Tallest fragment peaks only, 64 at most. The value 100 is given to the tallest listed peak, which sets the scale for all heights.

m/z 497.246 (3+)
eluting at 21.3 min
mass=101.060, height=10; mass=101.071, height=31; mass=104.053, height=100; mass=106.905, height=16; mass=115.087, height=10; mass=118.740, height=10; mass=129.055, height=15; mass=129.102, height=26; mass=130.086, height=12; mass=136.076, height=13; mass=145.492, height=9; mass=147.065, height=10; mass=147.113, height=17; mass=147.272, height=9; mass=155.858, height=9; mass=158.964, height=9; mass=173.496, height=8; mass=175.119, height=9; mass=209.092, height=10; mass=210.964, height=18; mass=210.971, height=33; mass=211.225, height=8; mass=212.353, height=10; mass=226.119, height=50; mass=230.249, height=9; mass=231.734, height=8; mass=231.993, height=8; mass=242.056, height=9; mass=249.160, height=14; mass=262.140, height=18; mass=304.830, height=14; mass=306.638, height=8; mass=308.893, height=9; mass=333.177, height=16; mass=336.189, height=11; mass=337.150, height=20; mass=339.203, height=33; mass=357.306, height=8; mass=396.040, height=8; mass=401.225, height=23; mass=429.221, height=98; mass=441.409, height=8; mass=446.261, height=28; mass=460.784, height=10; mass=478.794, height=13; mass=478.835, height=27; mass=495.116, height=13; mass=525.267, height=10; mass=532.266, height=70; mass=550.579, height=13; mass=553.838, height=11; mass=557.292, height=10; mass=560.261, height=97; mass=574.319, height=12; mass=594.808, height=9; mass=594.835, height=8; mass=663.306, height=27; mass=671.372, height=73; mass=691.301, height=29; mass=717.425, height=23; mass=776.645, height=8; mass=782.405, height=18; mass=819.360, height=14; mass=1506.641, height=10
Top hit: RTGNMMQPQLADK
Certainty: 0.99
Other possibilities: -
Modifications: none
Matched intensity: 64%
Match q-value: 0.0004
From protein: Valine--tRNA ligase (valS, Q8XCB3)
Species: Escherichia coli
Observed mass: 1488.716 Da
Stretches of unproven order: R1-N4
Fragment assignments: imm Q at 101.071 | imm M at 104.053 | y1-H2O at 129.102 | y1-NH3 at 130.086 | y1 at 147.113 | internal QP at 226.119 | y2 at 262.140 | y3 at 333.177 | y6++ at 336.189 | b6-H2O++ at 337.150 | internal PQL at 339.203 | a4 at 401.225 | b4 at 429.221 | y4 at 446.261 | internal PQLAD at 525.267 | a5 at 532.266 | y5-NH3 at 557.292 | b5 at 560.261 | y5 at 574.319 | b12-H2O++ at 663.306 | y6 at 671.372 | b6 at 691.301 | y7-NH3 at 782.405 | b7 at 819.360

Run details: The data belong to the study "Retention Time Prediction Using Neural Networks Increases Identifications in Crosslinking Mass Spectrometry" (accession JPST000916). organism=Escherichia coli. Recorded for this sample: strain: K-12 BW25113; material: cell lysate (soluble high molecular weight proteome); treatment: crosslinked with disuccinimidyl suberate; extract: SEC fractions pooled, SCX and hSAX fractionation; fraction: SCX 18, hSAX 10. Enzymatic digestion was performed using trypsin. Acquisition instrument: Q Exactive.